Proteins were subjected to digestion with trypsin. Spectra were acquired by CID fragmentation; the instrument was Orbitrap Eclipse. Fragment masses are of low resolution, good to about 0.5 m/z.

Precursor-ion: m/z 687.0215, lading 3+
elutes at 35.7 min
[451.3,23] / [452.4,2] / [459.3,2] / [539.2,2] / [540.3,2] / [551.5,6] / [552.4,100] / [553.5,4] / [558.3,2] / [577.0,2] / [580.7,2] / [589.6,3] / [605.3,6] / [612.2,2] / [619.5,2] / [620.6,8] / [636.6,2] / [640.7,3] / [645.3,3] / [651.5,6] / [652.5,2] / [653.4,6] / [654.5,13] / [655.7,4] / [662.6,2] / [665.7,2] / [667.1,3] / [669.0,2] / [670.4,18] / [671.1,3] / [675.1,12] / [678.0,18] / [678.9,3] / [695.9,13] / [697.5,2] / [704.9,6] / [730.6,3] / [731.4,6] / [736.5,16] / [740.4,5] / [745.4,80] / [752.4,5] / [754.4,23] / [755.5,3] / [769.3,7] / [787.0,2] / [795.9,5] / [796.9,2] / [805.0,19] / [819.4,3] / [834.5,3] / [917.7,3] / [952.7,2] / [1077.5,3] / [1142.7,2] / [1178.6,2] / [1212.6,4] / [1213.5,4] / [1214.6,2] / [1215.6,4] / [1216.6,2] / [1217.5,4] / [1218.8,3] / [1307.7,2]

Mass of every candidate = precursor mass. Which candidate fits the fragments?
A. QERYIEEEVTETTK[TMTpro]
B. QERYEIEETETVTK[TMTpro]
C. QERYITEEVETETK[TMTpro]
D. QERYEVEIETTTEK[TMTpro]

B, which is QERYEIEETETVTK[TMTpro]. A count of matched b and y ions gives 10 for A, 16 for B, 5 for C and 5 for D.

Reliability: firm, 99%
Labelled peaks: y1 = 451.3, y2 = 552.4, y3 = 651.5, y4 = 752.4, b6 = 819.4, b8 = 1077.5, b9 = 1178.6, b10 = 1307.7, b10^2+ = 654.5, b11^2+ = 704.9, b12^2+ = 754.4, b13^2+ = 805.0, b11-H2O^2+ = 695.9, b12-H2O^2+ = 745.4, y1 isotope = 452.4, y2 isotope = 553.5, y3 isotope = 652.5